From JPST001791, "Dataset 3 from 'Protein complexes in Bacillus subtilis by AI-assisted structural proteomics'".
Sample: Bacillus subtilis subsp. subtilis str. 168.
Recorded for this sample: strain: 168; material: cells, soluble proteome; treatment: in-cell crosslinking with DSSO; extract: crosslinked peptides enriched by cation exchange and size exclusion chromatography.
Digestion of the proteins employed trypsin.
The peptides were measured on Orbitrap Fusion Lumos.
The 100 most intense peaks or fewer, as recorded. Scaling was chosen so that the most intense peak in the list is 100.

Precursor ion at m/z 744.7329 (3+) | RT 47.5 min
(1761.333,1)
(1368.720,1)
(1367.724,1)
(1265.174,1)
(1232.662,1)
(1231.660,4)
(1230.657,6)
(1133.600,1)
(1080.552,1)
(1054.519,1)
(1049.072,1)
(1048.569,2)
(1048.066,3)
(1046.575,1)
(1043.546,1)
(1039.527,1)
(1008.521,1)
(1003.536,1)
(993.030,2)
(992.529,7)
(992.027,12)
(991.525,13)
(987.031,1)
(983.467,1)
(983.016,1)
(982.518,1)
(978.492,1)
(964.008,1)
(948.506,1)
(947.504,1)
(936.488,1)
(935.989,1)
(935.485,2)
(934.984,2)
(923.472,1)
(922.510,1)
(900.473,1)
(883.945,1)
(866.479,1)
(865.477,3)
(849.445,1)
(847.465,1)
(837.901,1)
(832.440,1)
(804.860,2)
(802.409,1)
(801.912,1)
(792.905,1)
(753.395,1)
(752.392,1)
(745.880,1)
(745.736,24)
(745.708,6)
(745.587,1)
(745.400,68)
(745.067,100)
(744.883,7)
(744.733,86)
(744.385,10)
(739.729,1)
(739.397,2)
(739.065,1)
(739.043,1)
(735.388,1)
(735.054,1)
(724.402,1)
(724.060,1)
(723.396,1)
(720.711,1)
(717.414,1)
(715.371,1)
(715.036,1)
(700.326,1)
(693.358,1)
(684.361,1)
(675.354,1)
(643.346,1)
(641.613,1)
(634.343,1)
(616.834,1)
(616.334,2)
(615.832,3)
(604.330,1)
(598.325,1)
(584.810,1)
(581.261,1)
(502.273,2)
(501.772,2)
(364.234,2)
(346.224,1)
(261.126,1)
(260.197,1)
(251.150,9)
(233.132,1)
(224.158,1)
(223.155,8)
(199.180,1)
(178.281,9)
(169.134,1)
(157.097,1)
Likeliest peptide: HIIATSIEHPSVTESLEQLK (confidence 0.98)
Mods: none
Theoretical neutral mass: 2231.1798 Da
Error: -1.3 ppm
Organism: Bacillus subtilis
Neutral mass: 2231.177 Da
Order not fixed by the main ion series: A4-E8, T13-E14, L16-Q18
Annotation:
260.197,y2
717.414,y6
947.504,y8
1046.575,y9
1133.600,y10
1230.657,y11
615.832,y11²⁺
1367.724,y12
684.361,y12²⁺
934.984,y17²⁺
991.525,y18²⁺
1048.066,y19²⁺
251.150,b2
364.234,b3
865.477,b8
501.772,b9²⁺
643.346,b12²⁺
801.912,b15²⁺
1043.546,b19²⁺
675.354,y12-H2O²⁺
982.518,y18-H2O²⁺
346.224,b3-H2O
847.465,b8-H2O
584.810,b11-H2O²⁺
634.343,b12-H2O²⁺
792.905,b15-H2O²⁺
849.445,b16-H2O²⁺
978.492,b18-NH3²⁺
223.155,a2
739.065,precursor-NH3³⁺
744.733,precursor³⁺
224.158,a2 iso1
502.273,b9²⁺ iso1
616.334,y11²⁺ iso1
616.834,y11²⁺ iso2
739.397,precursor-NH3³⁺ iso1
739.729,precursor-NH3³⁺ iso2
745.067,precursor³⁺ iso1
745.400,precursor³⁺ iso2
745.736,precursor³⁺ iso3
802.409,b15²⁺ iso1
866.479,b8 iso1
935.485,y17²⁺ iso1
935.989,y17²⁺ iso2
936.488,y17²⁺ iso3
948.506,y8 iso1
983.016,y18-H2O²⁺ iso1
992.027,y18²⁺ iso1
992.529,y18²⁺ iso2
993.030,y18²⁺ iso3
1048.569,y19²⁺ iso1
1049.072,y19²⁺ iso2
1231.660,y11 iso1
1232.662,y11 iso2
1368.720,y12 iso1